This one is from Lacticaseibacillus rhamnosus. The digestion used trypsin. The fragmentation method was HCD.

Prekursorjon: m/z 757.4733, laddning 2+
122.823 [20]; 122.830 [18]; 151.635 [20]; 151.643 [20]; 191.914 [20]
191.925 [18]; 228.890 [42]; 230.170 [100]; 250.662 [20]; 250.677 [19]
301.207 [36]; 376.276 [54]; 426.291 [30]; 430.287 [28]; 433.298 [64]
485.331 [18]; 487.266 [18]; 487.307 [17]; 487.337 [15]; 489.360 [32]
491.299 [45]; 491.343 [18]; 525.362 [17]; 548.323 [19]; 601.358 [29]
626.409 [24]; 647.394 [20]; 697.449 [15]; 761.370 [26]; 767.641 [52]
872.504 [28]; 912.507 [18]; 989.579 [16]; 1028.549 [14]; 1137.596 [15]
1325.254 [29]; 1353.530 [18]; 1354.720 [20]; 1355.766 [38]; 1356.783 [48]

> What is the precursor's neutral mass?
First m/z − 1.00728, then × 2: 1512.932 Da.

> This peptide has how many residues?
Peptide length = 11 residues.

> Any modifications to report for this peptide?
Yes. To report: a TMT 6/10/11-plex tag on the N-terminus and a TMT 6/10/11-plex tag on K11.

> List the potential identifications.
1. [TMT6plex]-PVVTAAVVDGK[TMT6plex] - 99%

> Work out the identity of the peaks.
* 376.276 = y1
* 433.298 = y2
* 548.323 = y3
* 647.394 = y4
* 989.579 = y8
* 426.291 = b2
* 525.362 = b3
* 626.409 = b4
* 697.449 = b5
* 230.170 = whole tag

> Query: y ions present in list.
y1, y2, y3, y4 and y8.

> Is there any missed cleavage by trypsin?
No, none.